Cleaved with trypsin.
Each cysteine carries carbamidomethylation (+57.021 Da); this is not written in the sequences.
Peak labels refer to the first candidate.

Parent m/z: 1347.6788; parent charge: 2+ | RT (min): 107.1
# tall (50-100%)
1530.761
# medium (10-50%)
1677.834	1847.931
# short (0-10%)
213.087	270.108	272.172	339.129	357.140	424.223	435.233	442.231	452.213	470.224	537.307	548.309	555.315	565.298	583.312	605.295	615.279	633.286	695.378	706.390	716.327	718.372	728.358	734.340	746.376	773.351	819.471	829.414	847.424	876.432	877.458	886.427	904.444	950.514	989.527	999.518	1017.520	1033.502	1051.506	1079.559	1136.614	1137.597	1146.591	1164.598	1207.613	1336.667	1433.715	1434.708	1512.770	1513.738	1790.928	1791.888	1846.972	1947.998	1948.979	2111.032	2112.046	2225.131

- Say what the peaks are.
  272.172 (y2) | 435.233 (y3) | 548.309 (y4) | 706.390 (y6) | 819.471 (y7) | 950.514 (y8) | 1079.559 (y9) | 1207.613 (y11) | 1336.667 (y12) | 1433.715 (y13) | 1530.761 (y14) | 1677.834 (y15) | 1790.928 (y16) | 1847.931 (y17) | 1948.979 (y18) | 2112.046 (y19) | 2225.131 (y20) | 470.224 (b5) | 583.312 (b6) | 746.376 (b7) | 847.424 (b8) | 904.444 (b9) | 1017.520 (b10) | 1164.598 (b11) | 1512.770 (y14-H2O) | 1513.738 (y14-NH3) | 452.213 (b5-H2O) | 565.298 (b6-H2O) | 728.358 (b7-H2O) | 829.414 (b8-H2O) | 886.427 (b9-H2O) | 999.518 (b10-H2O) | 1146.591 (b11-H2O) | 442.231 (a5) | 555.315 (a6) | 718.372 (a7) | 989.527 (a10) | 213.087 (int(PD)) | 270.108 (int(PDG)) | 357.140 (int(PDGS)) | 633.286 (int(PDGSIY)) | 1434.708 (y13 isotope)

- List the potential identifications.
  {"LPDGSIYTGLFPPEGAEMLGTLYPR": "secure"}

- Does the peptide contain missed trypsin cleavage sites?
  Zero.

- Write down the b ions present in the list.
  b5, b6, b7, b8, b9, b10 and b11.

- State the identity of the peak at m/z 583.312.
  Peak m/z 583.312 -> b6: the first 6 residues (LPDGSI), charge 1+.

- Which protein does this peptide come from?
  Glucose-methanol-choline oxidoreductase N-terminal domain-containing protein (SMACR_05626, A0A8S8ZNN4), residues 105 to 129.